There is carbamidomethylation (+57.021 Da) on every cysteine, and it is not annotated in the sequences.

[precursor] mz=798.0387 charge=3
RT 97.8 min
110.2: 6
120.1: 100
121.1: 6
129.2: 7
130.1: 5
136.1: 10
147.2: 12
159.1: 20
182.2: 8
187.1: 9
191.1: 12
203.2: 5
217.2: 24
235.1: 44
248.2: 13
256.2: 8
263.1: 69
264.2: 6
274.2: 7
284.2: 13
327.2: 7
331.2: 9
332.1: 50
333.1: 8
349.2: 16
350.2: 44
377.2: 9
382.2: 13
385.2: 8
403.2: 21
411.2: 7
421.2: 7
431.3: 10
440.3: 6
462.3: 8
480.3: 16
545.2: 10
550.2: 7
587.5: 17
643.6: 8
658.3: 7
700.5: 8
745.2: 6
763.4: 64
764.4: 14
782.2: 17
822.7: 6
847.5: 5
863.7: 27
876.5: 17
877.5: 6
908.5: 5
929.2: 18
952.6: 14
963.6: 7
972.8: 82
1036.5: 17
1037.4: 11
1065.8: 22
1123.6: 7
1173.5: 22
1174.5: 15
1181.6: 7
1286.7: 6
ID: FDSVSMYYLLHCLPGEMTTK
Match probability: 99%
Modifications: only the fixed ones; Formula: C107H162N24O32S3; Calculated monoisotopic mass: 2391.0949 Da; Matched intensity: 75%; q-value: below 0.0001; Neutral mass: 2391.094 Da
Labelled peaks:
imm. H: 110.2
imm. F: 120.1
y1-H2O: 129.2
imm. Y: 136.1
y1: 147.2
a2: 235.1
y2: 248.2
b2: 263.1
y3-H2O: 331.2
b3-H2O: 332.1
y3: 349.2
b3: 350.2
y7++: 382.2
a4: 421.2
b4-H2O: 431.3
y4-H2O: 462.3
y4: 480.3
y10++: 587.5
y12++: 700.5
y7: 763.4
y7 13C: 764.4
y13++: 782.2
y14++: 863.7
y8: 876.5
y8 13C: 877.5
y15++: 929.2
y16-H2O++: 963.6
y16++: 972.8
y9: 1036.5
y9 13C: 1037.4
y18++: 1065.8
y10: 1173.5
y10 13C: 1174.5
y11: 1286.7

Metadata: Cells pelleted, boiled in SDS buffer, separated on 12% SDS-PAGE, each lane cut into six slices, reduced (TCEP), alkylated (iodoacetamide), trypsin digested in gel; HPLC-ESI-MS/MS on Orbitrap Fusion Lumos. Cleavage enzyme: trypsin. Run on Orbitrap Fusion Lumos. Fragment m/z values are accurate only to about 0.5.